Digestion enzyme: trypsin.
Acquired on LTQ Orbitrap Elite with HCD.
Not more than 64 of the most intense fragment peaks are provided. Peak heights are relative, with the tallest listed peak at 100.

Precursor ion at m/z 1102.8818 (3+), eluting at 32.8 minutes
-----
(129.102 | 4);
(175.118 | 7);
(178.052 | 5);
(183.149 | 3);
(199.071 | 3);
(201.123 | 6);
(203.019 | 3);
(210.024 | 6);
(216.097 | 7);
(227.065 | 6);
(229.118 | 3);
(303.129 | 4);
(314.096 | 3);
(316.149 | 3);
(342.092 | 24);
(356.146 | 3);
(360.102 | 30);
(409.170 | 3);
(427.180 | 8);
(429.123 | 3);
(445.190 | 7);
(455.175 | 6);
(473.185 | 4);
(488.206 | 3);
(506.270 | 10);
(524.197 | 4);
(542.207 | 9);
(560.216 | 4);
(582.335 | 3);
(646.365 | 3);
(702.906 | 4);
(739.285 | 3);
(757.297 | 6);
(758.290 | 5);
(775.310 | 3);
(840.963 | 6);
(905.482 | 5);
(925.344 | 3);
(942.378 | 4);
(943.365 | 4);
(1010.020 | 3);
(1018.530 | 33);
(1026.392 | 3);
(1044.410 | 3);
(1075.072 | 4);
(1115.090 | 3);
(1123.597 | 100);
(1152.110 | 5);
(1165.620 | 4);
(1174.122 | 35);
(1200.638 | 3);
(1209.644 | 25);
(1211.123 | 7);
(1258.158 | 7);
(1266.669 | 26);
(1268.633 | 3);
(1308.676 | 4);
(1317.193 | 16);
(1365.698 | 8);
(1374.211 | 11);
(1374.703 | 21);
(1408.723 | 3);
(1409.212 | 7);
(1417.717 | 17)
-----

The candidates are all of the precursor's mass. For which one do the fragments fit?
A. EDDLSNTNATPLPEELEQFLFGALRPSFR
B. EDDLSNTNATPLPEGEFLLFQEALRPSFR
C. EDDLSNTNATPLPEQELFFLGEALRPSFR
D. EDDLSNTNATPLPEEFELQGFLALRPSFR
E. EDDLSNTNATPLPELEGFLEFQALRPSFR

Option D: EDDLSNTNATPLPEEFELQGFLALRPSFR. Matching b and y ions: 18 for A, 16 for B, 16 for C, 20 for D and 16 for E.

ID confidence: 99%
Peak assignments: 1123.597 -> y(19) 2+, 1174.122 -> y(20) 2+, 1018.530 -> y(17) 2+, 360.102 -> b(3), 1266.669 -> y(22) 2+, 1209.644 -> y(21) 2+, 342.092 -> b(3)-H2O, 1374.703 -> y(24) 2+ isotope, 1417.717 -> y(25) 2+, 1317.193 -> y(23) 2+, 1374.211 -> y(24) 2+, 506.270 -> y(4), 542.207 -> b(5)-H2O, 1365.698 -> y(24)-NH3 2+, 175.118 -> y(1), 216.097 -> int(NT), 445.190 -> a(4), 1409.212 -> y(25)-NH3 2+, 1258.158 -> y(22)-NH3 2+, 227.065 -> b(2)-H2O, 757.297 -> b(7)-H2O, 455.175 -> b(4)-H2O, 840.963 -> y(14) 2+, 201.123 -> int(LS), 905.482 -> y(15) 2+, 943.365 -> b(9)-NH3, 1308.676 -> y(23)-NH3 2+, 473.185 -> b(4), 702.906 -> y(12) 2+, 560.216 -> b(5), 1075.072 -> y(18) 2+, 303.129 -> int(SNT), 1165.620 -> y(20)-NH3 2+, 942.378 -> b(9)-H2O, 1115.090 -> y(19)-NH3 2+, 582.335 -> y(10) 2+, 356.146 -> int(PEE), 775.310 -> b(7), 1044.410 -> b(10)-NH3, 229.118 -> int(DL), 646.365 -> y(11) 2+, 1408.723 -> y(25)-H2O 2+, 1010.020 -> y(17)-NH3 2+, 1200.638 -> y(21)-H2O 2+, 316.149 -> int(DLS)